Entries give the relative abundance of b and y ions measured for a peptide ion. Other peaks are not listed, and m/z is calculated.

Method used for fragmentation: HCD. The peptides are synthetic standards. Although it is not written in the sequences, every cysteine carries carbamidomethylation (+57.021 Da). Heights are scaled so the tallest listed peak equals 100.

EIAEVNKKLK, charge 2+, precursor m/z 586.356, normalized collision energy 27
147.113 23 = y1, 243.134 27 = b2, 260.197 13 = y2, 314.171 7 = b3, 365.253 3 = y6 2+, 388.292 7 = y3, 429.774 6 = y7 2+, 443.214 10 = b4, 465.293 63 = y8 2+, 513.303 14 = b9 2+,
516.387 4 = y4, 521.835 18 = y9 2+, 542.282 5 = b5, 630.430 24 = y5, 729.498 31 = y6, 858.541 28 = y7, 912.515 12 = b8, 929.578 100 = y8, 1025.599 22 = b9

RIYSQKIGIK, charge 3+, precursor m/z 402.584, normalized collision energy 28
147.113 85 = y1, 215.655 4 = y4 2+, 260.197 12 = y2, 270.192 46 = b2, 279.702 7 = y5 2+, 317.218 68 = y3, 387.248 3 = y7 2+, 388.724 7 = b6 2+, 430.302 100 = y4, 433.256 71 = b3,
445.266 26 = b7 2+, 468.779 2 = y8 2+, 473.777 53 = b8 2+, 520.288 64 = b4, 530.319 11 = b9 2+, 558.397 54 = y5, 648.346 81 = b5, 686.456 8 = y6, 773.488 6 = y7, 776.441 33 = b6,
889.525 3 = b7, 936.551 2 = y8, 946.547 10 = b8

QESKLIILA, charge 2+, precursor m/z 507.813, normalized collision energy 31
203.139 100 = y2, 258.108 12 = b2, 316.223 6 = y3, 473.235 8 = b4, 586.320 18 = b5, 699.404 61 = b6, 812.488 53 = b7